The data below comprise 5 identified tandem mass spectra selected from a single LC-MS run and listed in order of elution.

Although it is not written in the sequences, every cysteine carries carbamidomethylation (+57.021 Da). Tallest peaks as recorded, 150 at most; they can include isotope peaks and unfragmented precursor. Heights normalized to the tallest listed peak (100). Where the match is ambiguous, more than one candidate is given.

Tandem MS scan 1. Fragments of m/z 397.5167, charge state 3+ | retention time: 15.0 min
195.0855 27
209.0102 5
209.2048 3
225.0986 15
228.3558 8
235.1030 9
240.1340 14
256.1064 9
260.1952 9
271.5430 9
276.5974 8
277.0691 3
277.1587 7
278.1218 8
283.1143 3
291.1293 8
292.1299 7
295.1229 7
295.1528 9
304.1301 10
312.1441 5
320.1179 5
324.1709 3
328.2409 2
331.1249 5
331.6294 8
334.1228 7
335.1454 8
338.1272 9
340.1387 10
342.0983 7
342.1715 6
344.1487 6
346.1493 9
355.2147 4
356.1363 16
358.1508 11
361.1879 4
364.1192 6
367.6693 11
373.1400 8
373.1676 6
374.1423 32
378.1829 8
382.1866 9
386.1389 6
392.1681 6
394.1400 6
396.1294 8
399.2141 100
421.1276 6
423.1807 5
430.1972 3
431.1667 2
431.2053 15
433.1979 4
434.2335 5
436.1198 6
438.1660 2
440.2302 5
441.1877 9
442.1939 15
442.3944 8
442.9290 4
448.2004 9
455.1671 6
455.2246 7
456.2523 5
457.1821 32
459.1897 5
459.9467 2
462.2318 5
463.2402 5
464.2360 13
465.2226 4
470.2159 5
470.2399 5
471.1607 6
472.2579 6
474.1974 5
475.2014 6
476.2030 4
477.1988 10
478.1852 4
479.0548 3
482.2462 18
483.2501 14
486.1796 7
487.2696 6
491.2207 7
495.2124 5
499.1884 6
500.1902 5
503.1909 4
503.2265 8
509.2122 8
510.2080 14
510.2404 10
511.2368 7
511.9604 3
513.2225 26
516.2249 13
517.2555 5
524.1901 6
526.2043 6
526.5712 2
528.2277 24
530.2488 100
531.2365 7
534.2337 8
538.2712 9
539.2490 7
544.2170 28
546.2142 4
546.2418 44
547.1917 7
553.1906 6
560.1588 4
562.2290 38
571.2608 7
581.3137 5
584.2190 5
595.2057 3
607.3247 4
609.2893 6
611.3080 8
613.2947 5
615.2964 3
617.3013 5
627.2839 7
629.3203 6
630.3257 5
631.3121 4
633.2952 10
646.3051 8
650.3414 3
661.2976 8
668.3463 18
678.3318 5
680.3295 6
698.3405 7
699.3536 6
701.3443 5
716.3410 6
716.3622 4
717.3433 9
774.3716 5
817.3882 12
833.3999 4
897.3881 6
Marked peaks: 399.2141 is y3, 530.2488 is y4, 562.2290 is b5, 374.1423 is b3, 457.1821 is b4-18, 544.2170 is b5-18, 513.2225 is y4-17, 356.1363 is b3-18, 817.3882 is y7, 510.2404 is y9-18(2+), 295.1528 is y2-17, 346.1493 is a3, 382.1866 is y3-17, 661.2976 is b6, 534.2337 is a5, 611.3080 is y5-18, 698.3405 is y6-18, 716.3410 is y6, 475.2014 is b4, 629.3203 is y5, 476.2030 is b4 13C
Leading candidate: H[Oxidation]GYTSVMSHR
Posterior probability: 0.90
Theoretical neutral mass: 1189.5298 Da

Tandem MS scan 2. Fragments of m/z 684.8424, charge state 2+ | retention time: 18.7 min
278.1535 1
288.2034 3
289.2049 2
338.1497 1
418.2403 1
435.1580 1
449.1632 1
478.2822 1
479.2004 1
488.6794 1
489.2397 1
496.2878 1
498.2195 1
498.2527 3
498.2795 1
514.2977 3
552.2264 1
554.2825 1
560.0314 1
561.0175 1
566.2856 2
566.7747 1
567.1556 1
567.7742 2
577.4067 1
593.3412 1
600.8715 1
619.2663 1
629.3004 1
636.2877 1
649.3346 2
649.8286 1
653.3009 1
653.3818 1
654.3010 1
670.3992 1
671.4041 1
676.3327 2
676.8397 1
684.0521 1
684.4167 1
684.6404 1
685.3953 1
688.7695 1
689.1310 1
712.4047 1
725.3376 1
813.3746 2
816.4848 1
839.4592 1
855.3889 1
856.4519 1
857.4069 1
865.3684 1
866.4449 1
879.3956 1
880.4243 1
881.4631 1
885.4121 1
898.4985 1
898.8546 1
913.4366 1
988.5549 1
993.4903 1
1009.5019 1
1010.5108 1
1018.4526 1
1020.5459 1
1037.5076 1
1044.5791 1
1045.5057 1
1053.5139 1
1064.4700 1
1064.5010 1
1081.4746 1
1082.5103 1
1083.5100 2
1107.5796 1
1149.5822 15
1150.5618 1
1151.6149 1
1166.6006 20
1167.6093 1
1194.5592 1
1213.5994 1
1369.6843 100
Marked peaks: 1166.6006 is y11, 1149.5822 is y11-17, 514.2977 is y4, 498.2527 is y9-17(2+), 288.2034 is y2, 676.3327 is parent-17(2+), 1081.4746 is b11, 855.3889 is b9, 670.3992 is y5, 496.2878 is y4-18, 881.4631 is y8-17, 676.8397 is parent-17(2+) 13C, 671.4041 is y5 13C, 1194.5592 is b12, 1167.6093 is y11 13C
Leading candidate: AMPGNGGNRPELR
Posterior probability: 0.90
Theoretical neutral mass: 1367.6728 Da

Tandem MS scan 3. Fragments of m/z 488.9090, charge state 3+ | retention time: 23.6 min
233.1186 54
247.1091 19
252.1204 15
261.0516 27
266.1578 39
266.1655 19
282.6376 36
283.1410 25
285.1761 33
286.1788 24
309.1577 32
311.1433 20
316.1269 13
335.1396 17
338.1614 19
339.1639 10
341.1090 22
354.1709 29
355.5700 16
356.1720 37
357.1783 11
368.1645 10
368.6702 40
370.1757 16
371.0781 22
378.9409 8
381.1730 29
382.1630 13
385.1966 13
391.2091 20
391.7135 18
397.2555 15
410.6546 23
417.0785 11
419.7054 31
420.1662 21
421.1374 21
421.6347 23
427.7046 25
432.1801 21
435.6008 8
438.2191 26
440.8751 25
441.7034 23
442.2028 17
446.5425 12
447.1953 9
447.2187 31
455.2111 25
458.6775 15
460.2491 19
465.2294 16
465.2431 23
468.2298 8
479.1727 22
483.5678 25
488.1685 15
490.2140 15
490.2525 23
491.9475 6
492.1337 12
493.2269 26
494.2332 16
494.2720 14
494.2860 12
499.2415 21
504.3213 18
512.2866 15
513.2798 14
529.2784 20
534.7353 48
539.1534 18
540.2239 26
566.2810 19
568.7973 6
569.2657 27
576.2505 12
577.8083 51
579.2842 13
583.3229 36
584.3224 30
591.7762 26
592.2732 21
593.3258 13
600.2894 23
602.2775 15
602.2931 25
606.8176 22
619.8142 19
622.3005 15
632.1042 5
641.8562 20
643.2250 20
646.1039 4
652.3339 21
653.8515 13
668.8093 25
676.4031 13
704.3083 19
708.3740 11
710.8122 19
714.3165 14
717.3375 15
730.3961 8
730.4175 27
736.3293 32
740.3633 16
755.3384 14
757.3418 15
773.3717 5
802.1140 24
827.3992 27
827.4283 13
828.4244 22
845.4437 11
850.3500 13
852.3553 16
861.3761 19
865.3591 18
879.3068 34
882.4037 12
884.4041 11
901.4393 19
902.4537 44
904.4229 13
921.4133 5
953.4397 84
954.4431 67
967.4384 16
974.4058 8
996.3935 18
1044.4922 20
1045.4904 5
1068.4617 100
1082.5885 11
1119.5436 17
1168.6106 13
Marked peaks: 1068.4617 is b10, 953.4397 is b9, 954.4431 is b9 13C, 534.7353 is b10(2+), 356.1720 is b3, 282.6376 is b5(2+), 583.3229 is y5, 827.3992 is y7-17, 493.2269 is b4, 283.1410 is b5(2+) 13C, 441.7034 is b8(2+), 311.1433 is b6(2+), 901.4393 is y8, 338.1614 is b3-18, 619.8142 is y11-18(2+), 865.3591 is b8-17, 442.2028 is b8(2+) 13C, 494.2332 is b4 13C, 512.2866 is y4, 397.2555 is y3, 494.2720 is y4-18, 882.4037 is b8, 357.1783 is b3 13C, 368.1645 is b7(2+), 730.3961 is y6
Leading candidate: HAFHAGNFADLHK
Posterior probability: 0.99
Theoretical neutral mass: 1463.7058 Da

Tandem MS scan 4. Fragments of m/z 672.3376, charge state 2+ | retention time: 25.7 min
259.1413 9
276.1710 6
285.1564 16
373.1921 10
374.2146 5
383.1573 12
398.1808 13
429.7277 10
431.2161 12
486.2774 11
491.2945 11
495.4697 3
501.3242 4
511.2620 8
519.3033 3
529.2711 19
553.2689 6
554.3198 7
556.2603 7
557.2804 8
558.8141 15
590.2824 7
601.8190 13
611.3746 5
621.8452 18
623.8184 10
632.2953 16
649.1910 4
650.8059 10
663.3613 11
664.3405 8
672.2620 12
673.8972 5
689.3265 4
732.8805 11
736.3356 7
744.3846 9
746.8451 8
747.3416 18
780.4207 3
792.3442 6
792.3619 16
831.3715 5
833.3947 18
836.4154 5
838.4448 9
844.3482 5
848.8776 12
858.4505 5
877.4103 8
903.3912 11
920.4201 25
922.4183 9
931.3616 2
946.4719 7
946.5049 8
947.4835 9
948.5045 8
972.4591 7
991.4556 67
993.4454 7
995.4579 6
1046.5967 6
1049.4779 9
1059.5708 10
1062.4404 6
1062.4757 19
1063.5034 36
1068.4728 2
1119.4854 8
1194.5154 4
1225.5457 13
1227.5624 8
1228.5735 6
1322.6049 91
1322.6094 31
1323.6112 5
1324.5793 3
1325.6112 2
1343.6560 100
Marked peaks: 1343.6560 is parent, 833.3947 is y7, 398.1808 is b3, 1059.5708 is y9, 838.4448 is b7, 259.1413 is y2-17, 511.2620 is b4, 946.4719 is y8, 276.1710 is y2
Leading candidate: M[Oxidation]HILVVEDDTR
Posterior probability: 0.90
Theoretical neutral mass: 1342.6551 Da

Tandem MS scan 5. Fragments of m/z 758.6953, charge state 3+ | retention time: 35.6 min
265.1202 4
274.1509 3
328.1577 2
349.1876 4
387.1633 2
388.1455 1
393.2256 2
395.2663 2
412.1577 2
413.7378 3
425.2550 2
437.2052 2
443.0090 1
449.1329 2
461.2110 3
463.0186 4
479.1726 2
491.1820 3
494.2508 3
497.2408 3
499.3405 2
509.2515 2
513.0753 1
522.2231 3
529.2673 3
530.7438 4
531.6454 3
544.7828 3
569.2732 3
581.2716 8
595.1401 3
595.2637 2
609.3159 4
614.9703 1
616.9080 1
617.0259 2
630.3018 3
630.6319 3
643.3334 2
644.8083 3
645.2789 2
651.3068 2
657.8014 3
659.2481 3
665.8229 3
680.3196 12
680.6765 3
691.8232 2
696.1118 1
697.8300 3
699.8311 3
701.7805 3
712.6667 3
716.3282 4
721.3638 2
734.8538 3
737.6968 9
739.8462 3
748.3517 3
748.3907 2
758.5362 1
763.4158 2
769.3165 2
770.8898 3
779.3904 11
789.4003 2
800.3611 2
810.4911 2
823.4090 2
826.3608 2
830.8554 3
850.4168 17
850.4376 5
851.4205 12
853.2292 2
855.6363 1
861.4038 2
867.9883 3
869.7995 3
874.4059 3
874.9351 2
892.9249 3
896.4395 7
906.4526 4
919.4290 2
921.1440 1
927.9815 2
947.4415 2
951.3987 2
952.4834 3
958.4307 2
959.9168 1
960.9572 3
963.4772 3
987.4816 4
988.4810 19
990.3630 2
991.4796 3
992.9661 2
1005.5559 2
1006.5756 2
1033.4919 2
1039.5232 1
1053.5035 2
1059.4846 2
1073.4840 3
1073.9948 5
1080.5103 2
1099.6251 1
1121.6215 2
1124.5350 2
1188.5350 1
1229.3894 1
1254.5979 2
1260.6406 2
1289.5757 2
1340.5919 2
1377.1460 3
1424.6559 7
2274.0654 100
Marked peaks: 2274.0654 is parent, 850.4168 is y8, 851.4205 is y8 13C, 680.3196 is y6, 779.3904 is y7, 1424.6559 is b12, 1073.9948 is y19(2+) 13C, 349.1876 is b3, 987.4816 is y9, 1073.4840 is y19(2+), 739.8462 is b13-17(2+), 274.1509 is b2-18, 494.2508 is y9(2+), 665.8229 is y12(2+), 748.3517 is b13(2+), 992.9661 is b18-18(2+), 1059.4846 is b9, 919.4290 is y16-17(2+), 1124.5350 is b10-64, 1188.5350 is b10
Leading candidate: KYGAM[Oxidation]TYLDEVHAVGMYGPR
Posterior probability: 0.90
Theoretical neutral mass: 2273.0609 Da

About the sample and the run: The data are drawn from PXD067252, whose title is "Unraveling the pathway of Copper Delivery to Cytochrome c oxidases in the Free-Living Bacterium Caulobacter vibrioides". The biological material was derived from Caulobacter vibrioides NA1000. Experimental condition: strain: NA1000; material: whole cells. Protein cleavage by trypsin. Tandem mass spectra were obtained on timsTOF Pro.